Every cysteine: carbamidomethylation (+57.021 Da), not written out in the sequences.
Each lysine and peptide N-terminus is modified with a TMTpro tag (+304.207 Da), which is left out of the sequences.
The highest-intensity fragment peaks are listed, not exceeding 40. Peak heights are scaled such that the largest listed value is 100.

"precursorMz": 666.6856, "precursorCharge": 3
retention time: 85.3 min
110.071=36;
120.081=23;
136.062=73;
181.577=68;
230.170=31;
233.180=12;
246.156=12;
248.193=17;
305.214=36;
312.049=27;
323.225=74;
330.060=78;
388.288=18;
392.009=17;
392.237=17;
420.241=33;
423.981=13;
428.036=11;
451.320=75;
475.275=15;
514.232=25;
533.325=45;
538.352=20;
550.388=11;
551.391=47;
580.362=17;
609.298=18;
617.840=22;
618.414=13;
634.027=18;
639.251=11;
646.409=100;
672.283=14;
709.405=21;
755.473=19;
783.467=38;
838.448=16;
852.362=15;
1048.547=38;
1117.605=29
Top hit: DLLHPS[Phospho]LEEEK
Match probability: 99%
Modifications: phosphorylation on S6
Elemental formula: C73[13C]14H143N16[15N]4O30P
Theoretical neutral mass: 1997.0368 Da
Error: -0.9 ppm
Bond coverage: 8 of 10
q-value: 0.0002
Fragment annotation: 646.41 -> b3, 451.32 -> y1, 533.33 -> b2, 783.47 -> b4, 110.07 -> H immonium, 305.21 -> cleaved tag, 420.24 -> b1, 1117.61 -> y7-98, 709.41 -> y3, 755.47 -> a4, 634.03 -> p-98^3, 580.36 -> y2, 392.24 -> b4^2, 838.45 -> y4, 475.28 -> b6-98^2, 618.41 -> a3

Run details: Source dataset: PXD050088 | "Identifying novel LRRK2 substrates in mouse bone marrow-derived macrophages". The specimen is from Mus musculus. Experimental condition: material: bone marrow-derived macrophages. Proteins were digested with trypsin. Acquired on Orbitrap Eclipse with HCD.